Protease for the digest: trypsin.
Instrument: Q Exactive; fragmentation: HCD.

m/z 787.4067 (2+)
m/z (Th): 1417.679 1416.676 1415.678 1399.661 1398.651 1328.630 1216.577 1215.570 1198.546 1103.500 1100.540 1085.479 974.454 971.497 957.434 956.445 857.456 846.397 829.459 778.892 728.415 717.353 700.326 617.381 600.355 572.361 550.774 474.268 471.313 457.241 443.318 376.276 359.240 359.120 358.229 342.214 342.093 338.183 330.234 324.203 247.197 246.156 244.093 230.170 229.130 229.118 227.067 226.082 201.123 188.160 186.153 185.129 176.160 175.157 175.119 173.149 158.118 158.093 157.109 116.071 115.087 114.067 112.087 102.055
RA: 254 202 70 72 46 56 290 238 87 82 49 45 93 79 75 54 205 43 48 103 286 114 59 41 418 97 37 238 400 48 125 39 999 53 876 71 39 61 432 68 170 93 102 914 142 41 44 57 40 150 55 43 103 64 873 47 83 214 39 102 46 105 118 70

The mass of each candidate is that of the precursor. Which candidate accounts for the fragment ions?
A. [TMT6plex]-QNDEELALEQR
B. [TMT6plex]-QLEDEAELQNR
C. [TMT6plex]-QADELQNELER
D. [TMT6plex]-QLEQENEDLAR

D, that is, [TMT6plex]-QLEQENEDLAR. The number of matched b and y ions is 3 for A, 7 for B, 3 for C and 17 for D.

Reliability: firm, 99%
Fragment annotation: 102.055 -> Imm-E; 112.087 -> Imm-R-17; 157.109 -> y1-18; 158.093 -> y1-17; 175.119 -> y1; 185.129 -> internal LA; 201.123 -> internal DL-28; 226.082 -> internal EN-18; 229.118 -> internal DL; 229.130 -> y2-17; 230.170 -> cleaved tag; 244.093 -> internal EN; 246.156 -> y2; 330.234 -> a1; 342.214 -> y3-17; 358.229 -> b1; 359.120 -> internal NED; 359.240 -> y3; 443.318 -> a2; 457.241 -> y4-17; 471.313 -> b2; 474.268 -> y4; 572.361 -> a3; 600.355 -> b3; 700.326 -> y6-17; 717.353 -> y6; 728.415 -> b4; 778.892 -> p-17^2; 829.459 -> a5; 846.397 -> y7; 857.456 -> b5; 956.445 -> y8-18; 957.434 -> y8-17; 971.497 -> b6; 974.454 -> y8; 1085.479 -> y9-18; 1100.540 -> b7; 1103.500 -> y9; 1198.546 -> b8-17; 1215.570 -> b8; 1216.577 -> y10